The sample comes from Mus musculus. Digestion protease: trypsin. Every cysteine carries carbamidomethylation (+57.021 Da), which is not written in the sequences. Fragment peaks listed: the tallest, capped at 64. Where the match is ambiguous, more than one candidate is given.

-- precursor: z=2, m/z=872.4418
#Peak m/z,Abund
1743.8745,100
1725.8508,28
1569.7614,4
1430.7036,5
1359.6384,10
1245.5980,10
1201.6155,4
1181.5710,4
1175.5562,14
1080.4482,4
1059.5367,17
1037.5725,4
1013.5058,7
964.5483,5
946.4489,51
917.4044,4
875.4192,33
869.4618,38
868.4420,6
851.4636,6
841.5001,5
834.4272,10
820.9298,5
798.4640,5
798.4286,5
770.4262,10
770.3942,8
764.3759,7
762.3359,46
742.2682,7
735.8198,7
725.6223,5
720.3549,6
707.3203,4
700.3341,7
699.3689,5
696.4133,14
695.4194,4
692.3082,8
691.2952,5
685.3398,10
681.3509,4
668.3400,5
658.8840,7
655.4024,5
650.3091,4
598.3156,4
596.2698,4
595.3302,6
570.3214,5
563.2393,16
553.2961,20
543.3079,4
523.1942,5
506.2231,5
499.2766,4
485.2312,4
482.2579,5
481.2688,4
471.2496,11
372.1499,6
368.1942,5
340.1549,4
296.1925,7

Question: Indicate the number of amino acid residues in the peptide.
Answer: Its length is 17 residues.

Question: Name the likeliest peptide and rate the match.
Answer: {"VTIANADLALAQGDTDR": 0.99}

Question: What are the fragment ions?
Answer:
mz,ion
506.2231,y4
563.2393,y5
691.2952,y6
762.3359,y7
875.4192,y8
946.4489,y9
1059.5367,y10
1245.5980,y12
1359.6384,y13
499.2766,b5
570.3214,b6
685.3398,b7
798.4286,b8
869.4618,b9
1569.7614,b16
707.3203,y14-NH3++
296.1925,b3-H2O
481.2688,b5-H2O
482.2579,b5-NH3
553.2961,b6-NH3
851.4636,b9-H2O
964.5483,b10-H2O
1743.8745,prec
372.1499,internal-ANAD

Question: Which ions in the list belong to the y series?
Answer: y4, y5, y6, y7, y8, y9, y10, y12 and y13.

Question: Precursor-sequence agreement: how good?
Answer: The mass error is -6.2 ppm, as the calculated m/z is 872.4472.

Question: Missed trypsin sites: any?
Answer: Missed cleavages: none.